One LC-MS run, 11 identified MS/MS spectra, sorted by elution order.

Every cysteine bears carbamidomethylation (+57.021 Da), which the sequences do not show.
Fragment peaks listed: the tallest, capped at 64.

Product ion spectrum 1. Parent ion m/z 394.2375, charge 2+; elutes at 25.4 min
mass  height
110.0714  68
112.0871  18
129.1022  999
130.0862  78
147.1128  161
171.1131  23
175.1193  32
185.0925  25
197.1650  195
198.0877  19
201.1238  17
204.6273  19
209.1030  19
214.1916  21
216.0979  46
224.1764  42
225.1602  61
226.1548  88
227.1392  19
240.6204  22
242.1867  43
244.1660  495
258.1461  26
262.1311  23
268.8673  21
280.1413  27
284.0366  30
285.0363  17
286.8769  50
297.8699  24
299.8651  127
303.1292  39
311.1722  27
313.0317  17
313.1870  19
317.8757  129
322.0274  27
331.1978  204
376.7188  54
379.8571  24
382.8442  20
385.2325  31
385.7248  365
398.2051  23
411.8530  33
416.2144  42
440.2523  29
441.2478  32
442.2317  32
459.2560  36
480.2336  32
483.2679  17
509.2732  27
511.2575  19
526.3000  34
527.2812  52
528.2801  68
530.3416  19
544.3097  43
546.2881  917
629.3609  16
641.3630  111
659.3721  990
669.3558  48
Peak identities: [(147.1128, "y1 +K"), (244.1660, "y2 +P"), (331.1978, "y3 +S"), (459.2560, "y4 +Q"), (546.2881, "y5 +S"), (659.3721, "y6 +L"), (242.1867, "b2 +KL"), (544.3097, "b5 +SQS"), (641.3630, "b6 +P"), (129.1022, "y1-H2O"), (130.0862, "y1-NH3"), (226.1548, "y2-H2O"), (227.1392, "y2-NH3"), (313.1870, "y3-H2O"), (441.2478, "y4-H2O"), (442.2317, "y4-NH3"), (528.2801, "y5-H2O"), (224.1764, "b2-H2O"), (225.1602, "b2-NH3"), (440.2523, "b4-NH3"), (526.3000, "b5-H2O"), (527.2812, "b5-NH3"), (214.1916, "a2"), (385.2325, "precursor-H2O^2+"), (385.7248, "precursor-NH3^2+"), (185.0925, "internal SP"), (198.0877, "internal SQ-H2O"), (201.1238, "internal LS"), (216.0979, "internal SQ"), (303.1292, "internal SQS"), (416.2144, "internal LSQS")]
Top hit: KLSQSPK (high)

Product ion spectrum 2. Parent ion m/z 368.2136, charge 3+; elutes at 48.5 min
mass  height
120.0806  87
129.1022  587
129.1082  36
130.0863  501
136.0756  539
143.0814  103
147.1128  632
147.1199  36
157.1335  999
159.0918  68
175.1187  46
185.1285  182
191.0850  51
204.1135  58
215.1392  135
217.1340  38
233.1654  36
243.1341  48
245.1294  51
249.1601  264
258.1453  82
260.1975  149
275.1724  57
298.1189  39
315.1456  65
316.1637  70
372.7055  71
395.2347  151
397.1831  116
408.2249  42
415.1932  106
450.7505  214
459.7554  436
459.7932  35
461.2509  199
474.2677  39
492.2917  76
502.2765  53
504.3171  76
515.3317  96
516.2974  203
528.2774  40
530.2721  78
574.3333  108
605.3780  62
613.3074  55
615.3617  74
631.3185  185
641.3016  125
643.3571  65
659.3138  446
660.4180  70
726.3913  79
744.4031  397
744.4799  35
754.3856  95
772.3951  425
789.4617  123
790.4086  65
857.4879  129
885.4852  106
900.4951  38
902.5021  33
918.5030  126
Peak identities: [(147.1128, "y1 +K"), (260.1975, "y2 +L"), (504.3171, "y4 +PF"), (660.4180, "y5 +R"), (789.4617, "y6 +E"), (395.2347, "y6^2+"), (918.5030, "y7 +E"), (459.7554, "y7^2+"), (516.2974, "y8^2+ +L"), (185.1285, "b2 +AL"), (129.1022, "y1-H2O"), (130.0863, "y1-NH3"), (900.4951, "y7-H2O"), (450.7505, "y7-H2O^2+"), (157.1335, "a2"), (215.1392, "internal LE-CO"), (217.1340, "internal PF-CO"), (243.1341, "internal LE"), (245.1294, "internal PF"), (397.1831, "internal EER-H2O"), (415.1932, "internal EER"), (528.2774, "internal LEER"), (530.2721, "internal ERPF"), (120.0806, "immonium F")]
Top hit: ALEERPFLK (high)

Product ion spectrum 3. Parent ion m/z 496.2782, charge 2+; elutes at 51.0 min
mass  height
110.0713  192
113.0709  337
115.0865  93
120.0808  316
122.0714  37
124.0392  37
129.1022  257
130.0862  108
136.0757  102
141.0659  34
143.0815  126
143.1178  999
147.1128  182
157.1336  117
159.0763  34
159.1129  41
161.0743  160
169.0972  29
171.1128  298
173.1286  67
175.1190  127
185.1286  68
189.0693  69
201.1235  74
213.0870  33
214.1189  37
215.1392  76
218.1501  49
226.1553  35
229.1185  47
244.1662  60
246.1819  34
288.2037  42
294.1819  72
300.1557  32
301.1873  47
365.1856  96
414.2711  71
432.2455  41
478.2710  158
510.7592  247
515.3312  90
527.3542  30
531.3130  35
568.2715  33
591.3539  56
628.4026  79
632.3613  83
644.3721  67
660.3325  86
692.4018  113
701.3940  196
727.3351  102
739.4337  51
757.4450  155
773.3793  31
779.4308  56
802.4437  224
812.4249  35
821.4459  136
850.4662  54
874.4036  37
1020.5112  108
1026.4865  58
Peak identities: [(147.1128, "y1 +K"), (218.1501, "y2 +A"), (365.1856, "y3 +M[Oxidation]"), (478.2710, "y4 +L"), (591.3539, "y5 +I"), (692.4018, "y6 +T"), (821.4459, "y7 +E"), (171.1128, "b2 +AV"), (300.1557, "b3 +E"), (129.1022, "y1-H2O"), (130.0862, "y1-NH3"), (201.1235, "y2-NH3"), (301.1873, "y3-CH4SO"), (414.2711, "y4-CH4SO"), (527.3542, "y5-CH4SO"), (628.4026, "y6-CH4SO"), (757.4450, "y7-CH4SO"), (143.1178, "a2")]
Top hit: AVETILM[Oxidation]AK (high)
Probably co-isolated: GMTGENLLR/2 at m/z 495.76, with y1 175.1190, b2 189.0693, y2 288.2037, y4 515.3312, y5 644.3721, y6 701.3940, y7 802.4437

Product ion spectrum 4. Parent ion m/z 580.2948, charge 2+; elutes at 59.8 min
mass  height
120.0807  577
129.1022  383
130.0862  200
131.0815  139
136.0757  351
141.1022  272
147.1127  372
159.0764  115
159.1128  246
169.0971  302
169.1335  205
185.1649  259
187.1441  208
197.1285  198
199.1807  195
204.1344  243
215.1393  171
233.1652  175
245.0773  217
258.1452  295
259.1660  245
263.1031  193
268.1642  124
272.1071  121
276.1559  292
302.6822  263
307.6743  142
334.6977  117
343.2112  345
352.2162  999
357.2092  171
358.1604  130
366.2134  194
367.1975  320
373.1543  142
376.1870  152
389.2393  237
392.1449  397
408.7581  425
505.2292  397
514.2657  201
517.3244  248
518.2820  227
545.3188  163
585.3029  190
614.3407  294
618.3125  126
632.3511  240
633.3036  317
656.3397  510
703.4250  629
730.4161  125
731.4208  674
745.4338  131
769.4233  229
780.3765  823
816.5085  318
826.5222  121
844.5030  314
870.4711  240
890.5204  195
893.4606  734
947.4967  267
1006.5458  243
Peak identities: [(147.1127, "y1 +K"), (204.1344, "y2 +G"), (367.1975, "y3 +Y"), (514.2657, "y4 +F"), (585.3029, "y5 +A"), (656.3397, "y6 +A"), (769.4233, "y7 +I"), (870.4711, "y8 +T"), (159.0764, "b2 +AS"), (129.1022, "y1-H2O"), (130.0862, "y1-NH3"), (272.1071, "b3-H2O"), (373.1543, "b4-H2O"), (131.0815, "a2"), (120.0807, "immonium F"), (136.0757, "immonium Y")]
Top hit: ASMTIAAFYGK (high)
Probably co-isolated: RKPYSVILFDEIEK/3 at m/z 579.66, with y2 276.1559, y3 389.2393, y4 518.2820, b4 545.3188, b5 632.3511, b6 731.4208, y6 780.3765, b7 844.5030, y7 893.4606, y8 1006.5458

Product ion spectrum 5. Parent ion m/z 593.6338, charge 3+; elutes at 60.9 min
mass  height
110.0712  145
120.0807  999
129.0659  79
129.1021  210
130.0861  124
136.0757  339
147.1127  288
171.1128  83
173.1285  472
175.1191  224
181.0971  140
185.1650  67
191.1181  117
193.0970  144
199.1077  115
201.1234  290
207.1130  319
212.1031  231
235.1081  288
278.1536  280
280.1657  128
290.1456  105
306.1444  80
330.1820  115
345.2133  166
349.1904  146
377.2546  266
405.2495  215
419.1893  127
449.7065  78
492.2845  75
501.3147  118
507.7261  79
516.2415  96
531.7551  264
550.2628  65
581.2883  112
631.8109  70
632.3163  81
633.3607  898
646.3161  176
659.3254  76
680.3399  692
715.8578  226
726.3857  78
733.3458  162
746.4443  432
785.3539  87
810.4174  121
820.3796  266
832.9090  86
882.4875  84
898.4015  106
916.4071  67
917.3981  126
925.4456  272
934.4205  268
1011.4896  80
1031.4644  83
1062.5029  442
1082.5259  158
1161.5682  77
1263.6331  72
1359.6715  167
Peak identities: [(147.1127, "y1 +K"), (278.1536, "y2 +M"), (349.1904, "y3 +A"), (810.4174, "y7"), (925.4456, "y8 +D"), (1062.5029, "y9 +H"), (531.7551, "y9^2+"), (1161.5682, "y10 +V"), (581.2883, "y10^2+"), (631.8109, "y11^2+ +T"), (1359.6715, "y12 +P"), (680.3399, "y12^2+"), (715.8578, "y13^2+ +A"), (832.9090, "y15^2+ +SF"), (201.1234, "b2 +IS"), (129.1021, "y1-H2O"), (130.0861, "y1-NH3"), (330.1820, "b3-H2O"), (173.1285, "a2"), (171.1128, "internal PT-CO"), (181.0971, "internal PT-H2O"), (199.1077, "internal PT"), (207.1130, "internal SF-CO"), (235.1081, "internal SF"), (306.1444, "internal SFA"), (550.2628, "internal PTVHD"), (110.0712, "immonium H"), (120.0807, "immonium F"), (136.0757, "immonium Y"), (632.3163, "y11^2+ isotope")]
Top hit: ISFAPTVHDAYNLAMK isolated at M+1 (fairly high)

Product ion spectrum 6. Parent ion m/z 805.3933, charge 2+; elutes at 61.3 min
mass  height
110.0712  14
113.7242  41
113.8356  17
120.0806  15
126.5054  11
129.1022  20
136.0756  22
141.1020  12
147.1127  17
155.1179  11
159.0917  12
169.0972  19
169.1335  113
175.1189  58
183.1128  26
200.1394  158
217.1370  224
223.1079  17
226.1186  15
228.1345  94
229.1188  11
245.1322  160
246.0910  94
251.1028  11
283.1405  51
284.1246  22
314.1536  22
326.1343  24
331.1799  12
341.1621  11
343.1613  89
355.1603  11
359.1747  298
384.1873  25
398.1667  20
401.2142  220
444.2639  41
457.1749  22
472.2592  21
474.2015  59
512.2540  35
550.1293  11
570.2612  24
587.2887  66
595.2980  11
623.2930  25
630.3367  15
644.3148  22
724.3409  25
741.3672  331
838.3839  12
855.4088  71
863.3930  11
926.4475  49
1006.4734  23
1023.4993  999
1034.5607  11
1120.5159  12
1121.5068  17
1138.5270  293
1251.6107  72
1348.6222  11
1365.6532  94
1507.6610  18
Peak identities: [(175.1189, "y1 +R"), (401.2142, "y3 +PE"), (644.3148, "y5 +GW"), (741.3672, "y6 +P"), (855.4088, "y7 +N"), (926.4475, "y8 +A"), (512.2540, "y9^2+ +P"), (1138.5270, "y10 +D"), (1251.6107, "y11 +I"), (1365.6532, "y12 +N"), (245.1322, "b2 +IM"), (359.1747, "b3 +N"), (472.2592, "b4 +I"), (587.2887, "b5 +D"), (1023.4993, "b10"), (384.1873, "y3-NH3"), (724.3409, "y6-NH3"), (838.3839, "y7-NH3"), (1120.5159, "y10-H2O"), (1121.5068, "y10-NH3"), (1348.6222, "y12-NH3"), (341.1621, "b3-H2O"), (570.2612, "b5-NH3"), (1006.4734, "b10-NH3"), (217.1370, "a2"), (331.1799, "a3"), (444.2639, "a4"), (141.1020, "internal PA-CO"), (169.0972, "internal PA"), (200.1394, "internal NI-CO"), (228.1345, "internal NI"), (229.1188, "internal ID"), (246.0910, "internal MN"), (283.1405, "internal PAN"), (284.1246, "internal DPA"), (343.1613, "internal NID"), (398.1667, "internal DPAN"), (474.2015, "internal MNID"), (623.2930, "internal PANPGW"), (159.0917, "immonium W")]
Top hit: IMNIDPANPGWPER (high)

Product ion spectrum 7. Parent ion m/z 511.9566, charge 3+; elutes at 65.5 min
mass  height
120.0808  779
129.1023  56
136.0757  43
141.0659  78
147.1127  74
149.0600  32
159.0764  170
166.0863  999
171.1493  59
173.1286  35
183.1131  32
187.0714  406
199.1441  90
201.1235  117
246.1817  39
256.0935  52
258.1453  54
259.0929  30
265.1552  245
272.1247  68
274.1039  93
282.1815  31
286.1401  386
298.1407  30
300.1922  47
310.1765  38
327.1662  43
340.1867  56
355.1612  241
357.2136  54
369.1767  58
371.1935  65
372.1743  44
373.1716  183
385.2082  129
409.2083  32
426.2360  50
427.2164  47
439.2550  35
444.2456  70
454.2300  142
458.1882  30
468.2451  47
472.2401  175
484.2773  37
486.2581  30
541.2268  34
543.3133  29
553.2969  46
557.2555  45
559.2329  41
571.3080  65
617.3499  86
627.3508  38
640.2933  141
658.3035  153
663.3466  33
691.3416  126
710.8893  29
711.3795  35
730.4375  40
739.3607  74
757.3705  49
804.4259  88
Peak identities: [(147.1127, "y1 +K"), (246.1817, "y2 +V"), (617.3499, "y5 +EEL"), (730.4375, "y6 +L"), (710.8893, "y11^2+"), (691.3416, "b5"), (804.4259, "b6 +L"), (129.1023, "y1-H2O"), (663.3466, "a5"), (136.0757, "immonium Y")]
Top hit: LERYELLEELVK (fairly high)

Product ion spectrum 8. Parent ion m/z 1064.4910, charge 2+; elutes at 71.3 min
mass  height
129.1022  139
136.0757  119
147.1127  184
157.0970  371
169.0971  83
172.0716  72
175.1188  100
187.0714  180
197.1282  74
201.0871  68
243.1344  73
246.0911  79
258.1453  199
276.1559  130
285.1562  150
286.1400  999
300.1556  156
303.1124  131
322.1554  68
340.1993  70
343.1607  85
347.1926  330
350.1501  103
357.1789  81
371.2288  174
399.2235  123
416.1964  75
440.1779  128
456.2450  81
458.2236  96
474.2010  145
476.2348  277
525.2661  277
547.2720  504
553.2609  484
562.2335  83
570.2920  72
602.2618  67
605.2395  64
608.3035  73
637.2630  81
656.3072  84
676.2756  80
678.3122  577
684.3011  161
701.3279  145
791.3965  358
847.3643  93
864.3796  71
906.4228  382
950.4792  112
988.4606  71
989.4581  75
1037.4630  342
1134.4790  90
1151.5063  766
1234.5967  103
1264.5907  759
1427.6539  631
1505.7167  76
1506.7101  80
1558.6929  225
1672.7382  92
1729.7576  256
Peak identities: [(147.1127, "y1 +K"), (276.1559, "y2 +E"), (347.1926, "y3 +A"), (476.2348, "y4 +E"), (547.2720, "y5 +A"), (678.3122, "y6 +M"), (791.3965, "y7 +I"), (906.4228, "y8 +D"), (1037.4630, "y9 +M"), (1151.5063, "y10 +N"), (1264.5907, "y11 +L"), (1427.6539, "y12 +Y"), (1558.6929, "y13 +M"), (1672.7382, "y14 +N"), (1729.7576, "y15 +G"), (157.0970, "b2 +VG"), (286.1400, "b3 +E"), (399.2235, "b4 +I"), (456.2450, "b5 +G"), (570.2920, "b6 +N"), (701.3279, "b7 +M"), (458.2236, "y4-H2O"), (1134.4790, "y10-NH3"), (553.2609, "b6-NH3"), (684.3011, "b7-NH3"), (847.3643, "b8-NH3"), (129.1022, "a2"), (258.1453, "a3"), (371.2288, "a4"), (172.0716, "internal GN"), (187.0714, "internal GE"), (201.0871, "internal AE"), (243.1344, "internal EI"), (246.0911, "internal NM"), (285.1562, "internal IGN"), (300.1556, "internal GEI"), (303.1124, "internal GNM"), (357.1789, "internal GEIG"), (416.1964, "internal IGNM"), (474.2010, "internal LNMD"), (136.0757, "immonium Y")]
Top hit: VGEIGNMYLNMDIMAEAEK (high)

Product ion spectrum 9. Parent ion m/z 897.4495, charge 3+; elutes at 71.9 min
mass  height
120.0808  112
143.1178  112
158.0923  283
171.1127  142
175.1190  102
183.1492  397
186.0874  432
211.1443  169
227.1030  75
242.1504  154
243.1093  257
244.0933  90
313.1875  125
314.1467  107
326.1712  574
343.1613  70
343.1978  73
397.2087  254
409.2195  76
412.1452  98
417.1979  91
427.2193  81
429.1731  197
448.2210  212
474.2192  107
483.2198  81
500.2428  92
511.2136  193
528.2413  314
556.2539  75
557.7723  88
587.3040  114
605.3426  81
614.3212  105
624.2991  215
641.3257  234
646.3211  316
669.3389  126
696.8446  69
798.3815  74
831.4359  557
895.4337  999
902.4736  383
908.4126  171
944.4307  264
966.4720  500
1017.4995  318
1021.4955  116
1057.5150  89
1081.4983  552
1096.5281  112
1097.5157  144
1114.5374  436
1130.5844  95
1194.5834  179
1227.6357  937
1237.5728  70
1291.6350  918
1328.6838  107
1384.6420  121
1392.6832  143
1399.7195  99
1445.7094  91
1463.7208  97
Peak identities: [(175.1190, "y1 +R"), (409.2195, "y3 +AY"), (556.2539, "y4 +M[Oxidation]"), (669.3389, "y5 +L"), (798.3815, "y6 +E"), (895.4337, "y7 +P"), (448.2210, "y7^2+"), (966.4720, "y8 +A"), (1081.4983, "y9 +D"), (1194.5834, "y10 +L"), (1291.6350, "y11 +P"), (646.3211, "y11^2+"), (1392.6832, "y12 +T"), (696.8446, "y12^2+"), (1463.7208, "y13 +A"), (186.0874, "b2 +NA"), (243.1093, "b3 +G"), (314.1467, "b4 +A"), (429.1731, "b5 +D"), (528.2413, "b6 +V"), (641.3257, "b7 +I"), (944.4307, "b10 +STD"), (1057.5150, "b11 +I"), (1114.5374, "b12 +G"), (605.3426, "y5-CH4SO"), (831.4359, "y7-CH4SO"), (902.4736, "y8-CH4SO"), (1017.4995, "y9-CH4SO"), (1130.5844, "y10-CH4SO"), (1227.6357, "y11-CH4SO"), (614.3212, "y11-CH4SO^2+"), (1328.6838, "y12-CH4SO"), (1399.7195, "y13-CH4SO"), (1445.7094, "y13-H2O"), (412.1452, "b5-NH3"), (511.2136, "b6-NH3"), (624.2991, "b7-NH3"), (1096.5281, "b12-H2O"), (1097.5157, "b12-NH3"), (158.0923, "a2"), (500.2428, "a6"), (143.1178, "internal IG-CO"), (171.1127, "internal IG"), (183.1492, "internal PL-CO"), (211.1443, "internal PL"), (227.1030, "internal PE"), (242.1504, "internal GIA"), (244.0933, "internal GAD"), (326.1712, "internal PLD"), (343.1613, "internal GADV"), (343.1978, "internal GIAT"), (397.2087, "internal PLDA"), (417.1979, "internal ISTD"), (427.2193, "internal TPLD")]
Top hit: NAGADVISTDIGIATPLDAPELM[Oxidation]AYR (high)

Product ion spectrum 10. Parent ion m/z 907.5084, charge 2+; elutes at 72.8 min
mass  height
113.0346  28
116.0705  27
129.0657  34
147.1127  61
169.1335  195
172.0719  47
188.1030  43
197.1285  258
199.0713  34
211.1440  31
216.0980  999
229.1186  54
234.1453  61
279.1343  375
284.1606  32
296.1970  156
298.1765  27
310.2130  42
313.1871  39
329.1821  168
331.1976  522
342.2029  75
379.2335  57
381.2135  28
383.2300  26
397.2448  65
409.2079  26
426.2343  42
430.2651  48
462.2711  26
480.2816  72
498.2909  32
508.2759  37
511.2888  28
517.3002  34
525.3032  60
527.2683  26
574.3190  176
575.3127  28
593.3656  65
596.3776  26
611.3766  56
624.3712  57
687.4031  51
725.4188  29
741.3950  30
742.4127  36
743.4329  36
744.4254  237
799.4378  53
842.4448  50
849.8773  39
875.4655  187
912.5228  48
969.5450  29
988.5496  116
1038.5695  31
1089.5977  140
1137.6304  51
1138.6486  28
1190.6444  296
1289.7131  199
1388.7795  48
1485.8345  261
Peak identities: [(147.1127, "y1 +K"), (234.1453, "y2 +S"), (331.1976, "y3 +P"), (430.2651, "y4 +V"), (517.3002, "y5 +S"), (574.3190, "y6 +G"), (687.4031, "y7 +I"), (744.4254, "y8 +G"), (875.4655, "y9 +M"), (988.5496, "y10 +L"), (1089.5977, "y11 +T"), (1190.6444, "y12 +T"), (1289.7131, "y13 +V"), (1388.7795, "y14 +V"), (1485.8345, "y15 +P"), (216.0980, "b2 +TN"), (329.1821, "b3 +L"), (426.2343, "b4 +P"), (525.3032, "b5 +V"), (624.3712, "b6 +V"), (725.4188, "b7 +T"), (313.1871, "y3-H2O"), (199.0713, "b2-NH3"), (409.2079, "b4-NH3"), (508.2759, "b5-NH3"), (188.1030, "a2"), (596.3776, "a6"), (169.1335, "internal PV-CO"), (197.1285, "internal PV"), (211.1440, "internal LP"), (284.1606, "internal SVP"), (296.1970, "internal PVV"), (310.2130, "internal LPV"), (397.2448, "internal PVVT"), (498.2909, "internal PVVTT"), (611.3766, "internal PVVTTL")]
Top hit: TNLPVVTTLMGIGSVPSK (high)

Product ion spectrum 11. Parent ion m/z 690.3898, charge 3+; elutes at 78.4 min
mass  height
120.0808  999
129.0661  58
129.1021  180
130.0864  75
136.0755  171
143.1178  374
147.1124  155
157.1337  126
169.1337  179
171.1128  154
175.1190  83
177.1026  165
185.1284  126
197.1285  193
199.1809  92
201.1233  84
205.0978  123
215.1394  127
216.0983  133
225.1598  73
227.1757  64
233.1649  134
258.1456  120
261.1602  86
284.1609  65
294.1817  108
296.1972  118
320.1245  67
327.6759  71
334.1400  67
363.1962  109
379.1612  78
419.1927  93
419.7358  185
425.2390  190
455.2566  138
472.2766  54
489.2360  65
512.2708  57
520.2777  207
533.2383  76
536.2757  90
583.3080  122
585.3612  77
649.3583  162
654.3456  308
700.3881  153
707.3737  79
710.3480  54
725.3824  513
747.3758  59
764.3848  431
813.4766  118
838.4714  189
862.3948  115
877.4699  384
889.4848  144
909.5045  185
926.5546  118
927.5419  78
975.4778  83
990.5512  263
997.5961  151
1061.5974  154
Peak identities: [(147.1124, "y1 +K"), (536.2757, "y4 +M[Oxidation]IE"), (649.3583, "y5 +L"), (764.3848, "y6 +D"), (877.4699, "y7 +L"), (990.5512, "y8 +L"), (1061.5974, "y9 +A"), (171.1128, "b2 +AV"), (129.1021, "y1-H2O"), (130.0864, "y1-NH3"), (258.1456, "y2-H2O"), (472.2766, "y4-CH4SO"), (585.3612, "y5-CH4SO"), (700.3881, "y6-CH4SO"), (813.4766, "y7-CH4SO"), (926.5546, "y8-CH4SO"), (997.5961, "y9-CH4SO"), (143.1178, "a2"), (296.1972, "internal VPV"), (425.2390, "internal PVVE"), (489.2360, "internal LDLM[Oxidation]"), (512.2708, "internal PVVES"), (583.3080, "internal PVVESA")]
Top hit: AVPVVESAAALALLDLM[Oxidation]IEK (fairly high)

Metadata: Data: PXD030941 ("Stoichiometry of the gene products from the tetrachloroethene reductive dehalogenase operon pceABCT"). The sample derives from Dehalobacter restrictus. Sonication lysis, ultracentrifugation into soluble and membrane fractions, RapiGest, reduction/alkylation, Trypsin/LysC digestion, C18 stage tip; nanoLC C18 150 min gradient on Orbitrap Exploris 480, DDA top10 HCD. Protease used: trypsin. Precursors were fragmented using HCD; instrument: Orbitrap Exploris 480.